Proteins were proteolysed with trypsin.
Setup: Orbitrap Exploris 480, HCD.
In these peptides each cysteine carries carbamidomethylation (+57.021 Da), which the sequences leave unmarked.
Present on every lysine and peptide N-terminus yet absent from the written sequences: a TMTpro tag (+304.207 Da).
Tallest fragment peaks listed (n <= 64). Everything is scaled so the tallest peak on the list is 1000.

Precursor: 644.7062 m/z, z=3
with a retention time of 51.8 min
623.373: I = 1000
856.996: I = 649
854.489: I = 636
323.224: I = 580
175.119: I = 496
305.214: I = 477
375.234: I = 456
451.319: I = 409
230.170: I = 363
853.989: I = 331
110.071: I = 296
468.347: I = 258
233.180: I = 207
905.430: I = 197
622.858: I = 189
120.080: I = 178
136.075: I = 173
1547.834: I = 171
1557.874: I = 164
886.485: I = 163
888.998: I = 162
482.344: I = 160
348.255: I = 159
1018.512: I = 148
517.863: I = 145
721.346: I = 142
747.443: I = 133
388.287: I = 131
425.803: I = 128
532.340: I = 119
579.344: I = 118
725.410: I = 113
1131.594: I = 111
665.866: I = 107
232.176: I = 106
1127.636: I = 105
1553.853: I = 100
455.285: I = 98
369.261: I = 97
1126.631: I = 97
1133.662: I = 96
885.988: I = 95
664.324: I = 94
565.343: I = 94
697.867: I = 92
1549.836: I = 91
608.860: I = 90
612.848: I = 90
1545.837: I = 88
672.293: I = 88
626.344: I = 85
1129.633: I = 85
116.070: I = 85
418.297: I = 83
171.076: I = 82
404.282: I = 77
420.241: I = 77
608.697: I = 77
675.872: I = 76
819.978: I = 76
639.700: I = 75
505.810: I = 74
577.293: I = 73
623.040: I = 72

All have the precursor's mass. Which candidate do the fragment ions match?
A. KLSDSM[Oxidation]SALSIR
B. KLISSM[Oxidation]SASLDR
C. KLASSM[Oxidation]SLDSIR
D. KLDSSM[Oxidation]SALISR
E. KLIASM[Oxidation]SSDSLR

It is E, KLIASM[Oxidation]SSDSLR.

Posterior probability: 0.99
Annotation: 175.119 (y1), 305.214 (intact tag), 369.261 (b1(2+)), 375.234 (y3), 425.803 (b2(2+)), 482.344 (b3(2+)), 517.863 (b4(2+)), 577.293 (y5), 623.373 (precursor-CH4SO(3+)), 664.324 (y6), 905.430 (y9-CH4SO), 1018.512 (y10-CH4SO), 1131.594 (y11-CH4SO), 1557.874 (b9)